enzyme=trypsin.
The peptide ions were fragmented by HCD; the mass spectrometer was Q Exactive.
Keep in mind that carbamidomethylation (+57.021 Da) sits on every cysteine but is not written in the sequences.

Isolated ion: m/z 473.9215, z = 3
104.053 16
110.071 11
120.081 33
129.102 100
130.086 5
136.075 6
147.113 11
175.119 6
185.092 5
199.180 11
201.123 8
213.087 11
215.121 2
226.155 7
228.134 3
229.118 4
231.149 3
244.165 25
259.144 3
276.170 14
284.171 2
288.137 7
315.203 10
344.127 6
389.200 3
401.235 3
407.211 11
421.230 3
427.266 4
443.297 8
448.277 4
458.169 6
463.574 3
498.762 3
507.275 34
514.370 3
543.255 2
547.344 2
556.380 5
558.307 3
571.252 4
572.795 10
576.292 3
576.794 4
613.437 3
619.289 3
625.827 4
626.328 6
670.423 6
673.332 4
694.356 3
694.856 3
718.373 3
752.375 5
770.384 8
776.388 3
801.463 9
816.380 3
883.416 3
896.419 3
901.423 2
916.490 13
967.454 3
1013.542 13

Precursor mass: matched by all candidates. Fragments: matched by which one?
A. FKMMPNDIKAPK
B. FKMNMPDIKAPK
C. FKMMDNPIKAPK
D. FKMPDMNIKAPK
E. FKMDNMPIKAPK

FKMPDMNIKAPK, choice D.

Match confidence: very strong
Assigned peaks: Imm-M (104.053), Imm-F (120.081), y1-H2O (129.102), y1-NH3 (130.086), y1 (147.113), int(PD-CO) (185.092), int(PD) (213.087), y2-H2O (226.155), int(NI) (228.134), y2 (244.165), b2-NH3 (259.144), b2 (276.170), y3 (315.203), int(MPD) (344.127), b3-H2O (389.200), y7 2+ (401.235), b3 (407.211), int(NIKA) (427.266), y4 (443.297), int(PDMN) (458.169), y9-NH3 2+ (498.762), y9 2+ (507.275), y5 (556.380), int(PDMNI) (571.252), y10 2+ (572.795), b5 (619.289), y6 (670.423), y7 (801.463), y8 (916.490), y9 (1013.542)